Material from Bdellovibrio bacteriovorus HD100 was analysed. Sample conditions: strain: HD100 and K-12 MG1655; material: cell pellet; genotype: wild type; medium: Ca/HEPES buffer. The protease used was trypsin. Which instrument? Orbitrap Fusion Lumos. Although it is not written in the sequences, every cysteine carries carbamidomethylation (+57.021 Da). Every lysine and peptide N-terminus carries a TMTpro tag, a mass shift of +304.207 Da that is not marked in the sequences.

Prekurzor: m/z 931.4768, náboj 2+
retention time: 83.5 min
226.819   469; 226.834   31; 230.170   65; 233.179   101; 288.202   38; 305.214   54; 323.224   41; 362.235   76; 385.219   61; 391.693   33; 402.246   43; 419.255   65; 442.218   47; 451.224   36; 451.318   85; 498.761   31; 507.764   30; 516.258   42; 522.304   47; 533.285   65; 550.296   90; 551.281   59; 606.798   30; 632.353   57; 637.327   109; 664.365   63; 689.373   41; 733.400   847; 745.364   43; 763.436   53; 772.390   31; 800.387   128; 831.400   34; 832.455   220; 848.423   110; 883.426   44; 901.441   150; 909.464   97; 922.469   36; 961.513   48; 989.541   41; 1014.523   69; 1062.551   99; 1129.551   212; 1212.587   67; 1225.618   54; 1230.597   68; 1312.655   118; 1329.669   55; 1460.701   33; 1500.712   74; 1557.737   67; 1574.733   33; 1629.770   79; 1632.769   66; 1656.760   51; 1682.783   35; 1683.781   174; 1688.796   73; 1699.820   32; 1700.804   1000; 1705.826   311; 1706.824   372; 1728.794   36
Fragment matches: y2 +LR = 288.202, y3 +N = 402.246, y4 +M = 533.285, y5 +V = 632.353, y6 +T = 733.400, y7 +D = 848.423, y8 +I = 961.513, y9 +T = 1062.551, y10 +Y = 1225.618, y11 +S = 1312.655, y13 +GM = 1500.712, b1 +G = 362.235, b2 +G = 419.255, b3 +M = 550.296, b4 +S = 637.327, b5 +Y = 800.387, b6 +T = 901.441, b7 +I = 1014.523, b8 +D = 1129.551, b9 +T = 1230.597, b10 +V = 1329.669, b11 +M = 1460.701, b12 +N = 1574.733, y3-NH3 = 385.219, y4-NH3 = 516.258, y7-NH3 = 831.400, b6-H2O = 883.426, b9-H2O = 1212.587, b12-NH3 = 1557.737, a3 = 522.304, a5 = 772.390, prec-H2O 2+ = 922.469, whole tag = 305.214
Rank 1: GGMSYTIDTVMNLR
Conf.: 99%
Could also be: -
PTMs: only the fixed ones | Error: -0.4 ppm | Bond coverage: 12 of 13 | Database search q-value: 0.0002 | Source protein: Multifunctional fusion protein (rsfS, Q6MGS6)